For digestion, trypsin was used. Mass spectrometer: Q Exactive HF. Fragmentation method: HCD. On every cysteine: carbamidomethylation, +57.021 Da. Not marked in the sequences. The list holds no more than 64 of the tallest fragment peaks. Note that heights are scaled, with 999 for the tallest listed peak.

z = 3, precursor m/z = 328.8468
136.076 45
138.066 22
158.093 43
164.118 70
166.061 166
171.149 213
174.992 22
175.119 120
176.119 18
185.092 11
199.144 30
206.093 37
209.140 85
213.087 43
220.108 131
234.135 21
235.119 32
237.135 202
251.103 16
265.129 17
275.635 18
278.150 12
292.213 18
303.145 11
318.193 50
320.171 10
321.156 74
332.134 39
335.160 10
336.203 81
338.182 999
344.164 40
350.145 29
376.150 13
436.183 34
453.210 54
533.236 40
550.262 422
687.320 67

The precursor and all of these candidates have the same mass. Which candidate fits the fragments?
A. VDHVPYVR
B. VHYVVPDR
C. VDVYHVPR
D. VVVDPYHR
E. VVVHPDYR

VVVHPDYR, option E. b and y ions with a match: 1 for A, 2 for B, 1 for C, 4 for D and 8 for E.

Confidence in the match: 0.99
Assigned peaks: y(1) +R (175.119), y(2) +Y (338.182), y(3) +D (453.210), y(4) +P (550.262), y(4)++ (275.635), y(5) +H (687.320), y(5)++ (344.164), b(2) +VV (199.144), y(1)-NH3 (158.093), y(2)-H2O (320.171), y(2)-NH3 (321.156), y(3)-NH3 (436.183), y(4)-NH3 (533.236), y(5)-H2O++ (335.160), a(2) (171.149), int(PD-CO) (185.092), int(VH-CO) (209.140), int(PD) (213.087), int(HP) (235.119), int(VH) (237.135), int(VVH) (336.203), int(HPD) (350.145), int(PDY) (376.150), immonium Y (136.076)